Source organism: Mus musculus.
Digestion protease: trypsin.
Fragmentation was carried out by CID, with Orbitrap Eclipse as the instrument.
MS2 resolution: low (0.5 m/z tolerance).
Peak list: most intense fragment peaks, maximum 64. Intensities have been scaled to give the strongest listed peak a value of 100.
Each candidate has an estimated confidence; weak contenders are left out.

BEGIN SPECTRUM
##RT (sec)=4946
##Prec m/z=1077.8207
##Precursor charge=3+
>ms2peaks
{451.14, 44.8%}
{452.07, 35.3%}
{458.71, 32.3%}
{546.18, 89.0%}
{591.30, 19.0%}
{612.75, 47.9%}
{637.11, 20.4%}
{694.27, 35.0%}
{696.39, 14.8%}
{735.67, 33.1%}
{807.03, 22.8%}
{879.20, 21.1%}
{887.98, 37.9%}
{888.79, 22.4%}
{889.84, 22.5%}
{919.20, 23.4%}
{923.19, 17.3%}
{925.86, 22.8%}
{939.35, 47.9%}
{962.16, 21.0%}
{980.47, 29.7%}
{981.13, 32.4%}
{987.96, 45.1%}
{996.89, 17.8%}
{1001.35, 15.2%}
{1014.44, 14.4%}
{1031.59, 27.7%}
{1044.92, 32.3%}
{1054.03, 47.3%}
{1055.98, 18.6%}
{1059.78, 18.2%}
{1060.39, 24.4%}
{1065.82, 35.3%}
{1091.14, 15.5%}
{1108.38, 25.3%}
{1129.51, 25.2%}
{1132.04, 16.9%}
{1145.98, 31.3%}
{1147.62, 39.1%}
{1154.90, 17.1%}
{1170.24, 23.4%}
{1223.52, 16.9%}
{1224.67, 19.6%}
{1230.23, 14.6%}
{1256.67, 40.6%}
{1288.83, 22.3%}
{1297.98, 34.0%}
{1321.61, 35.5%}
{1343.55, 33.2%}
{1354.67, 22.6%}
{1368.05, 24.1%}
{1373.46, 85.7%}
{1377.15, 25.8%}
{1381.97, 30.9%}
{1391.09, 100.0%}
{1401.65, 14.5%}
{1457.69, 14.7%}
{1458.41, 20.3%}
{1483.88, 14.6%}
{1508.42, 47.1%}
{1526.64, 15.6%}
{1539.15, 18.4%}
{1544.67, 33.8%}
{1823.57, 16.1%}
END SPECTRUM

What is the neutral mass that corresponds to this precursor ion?
3230.440 Da, from (m/z − 1.00728) × 3.

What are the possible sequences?
[TMTpro]-YNLDEETSSGGSSDDFDQGDNGWK[TMTpro]
Posterior probability: 0.99
Could also be: none

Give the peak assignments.
  1391.09 b23++
  939.35 b5+
  451.14 y1+
  1256.67 b8+
  887.98 y13++
  694.27 y3+
  1297.98 b22++
  1544.67 b12+
  1343.55 b9+
  1145.98 b19-H2O++
  980.47 y6+
  1108.38 y7+
  637.11 y2+
  1154.90 b19++
  1223.52 y8+
  1526.64 b12-H2O+
  1457.69 b11+

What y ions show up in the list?
y1, y2, y3, y6, y7, y8 and y13.

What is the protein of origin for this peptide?
Transmembrane 9 superfamily member 1 (Tm9sf1, Q9DBU0), residues 268 to 291.

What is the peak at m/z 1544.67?
You are looking at b12+ at m/z 1544.67, which corresponds to the first 12 residues (YNLDEETSSGGS), charge 1+.